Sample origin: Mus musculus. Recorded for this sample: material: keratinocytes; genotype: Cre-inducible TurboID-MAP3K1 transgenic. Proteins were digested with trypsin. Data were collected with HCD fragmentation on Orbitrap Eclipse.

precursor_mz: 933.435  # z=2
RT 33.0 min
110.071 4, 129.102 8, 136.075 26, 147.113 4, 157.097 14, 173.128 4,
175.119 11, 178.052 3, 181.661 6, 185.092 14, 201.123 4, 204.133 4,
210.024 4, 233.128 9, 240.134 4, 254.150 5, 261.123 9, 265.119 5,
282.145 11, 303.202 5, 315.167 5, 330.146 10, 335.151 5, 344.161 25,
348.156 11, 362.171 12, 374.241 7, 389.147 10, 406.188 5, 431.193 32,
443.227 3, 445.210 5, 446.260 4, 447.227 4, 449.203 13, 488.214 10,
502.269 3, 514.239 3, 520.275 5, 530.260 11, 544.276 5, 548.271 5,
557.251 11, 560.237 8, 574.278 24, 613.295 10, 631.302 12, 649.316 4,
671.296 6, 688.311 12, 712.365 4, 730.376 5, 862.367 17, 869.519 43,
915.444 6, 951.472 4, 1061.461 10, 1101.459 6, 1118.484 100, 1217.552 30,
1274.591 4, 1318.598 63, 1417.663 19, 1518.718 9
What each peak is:
y1	175.119
y2	335.151
y3	406.188
y5	574.278
y7	862.367
y9	1061.461
y10	1118.484
y11	1217.552
y12	1318.598
y13	1417.663
y14	1518.718
b2	185.092
b3	348.156
b4	449.203
b5	548.271
b6	649.316
y5-NH3	557.251
y6-NH3	671.296
y10-NH3	1101.459
b3-H2O	330.146
b4-H2O	431.193
b5-H2O	530.260
b6-H2O	631.302
b7-H2O	730.376
b12-H2O	1274.591
a2	157.097
a5	520.275
int(TV-CO)	173.128
int(TV)	201.123
int(PY-CO)	233.128
int(PAA)	240.134
int(PY)	261.123
int(YT)	265.119
int(PYT-H2O)	344.161
int(PYT)	362.171
imm(Y)	136.075
Proposed peptides:
* SPYTVTVGQAC[Propionamide]NPAAC[Carbamidomethyl]R (confidence 0.75)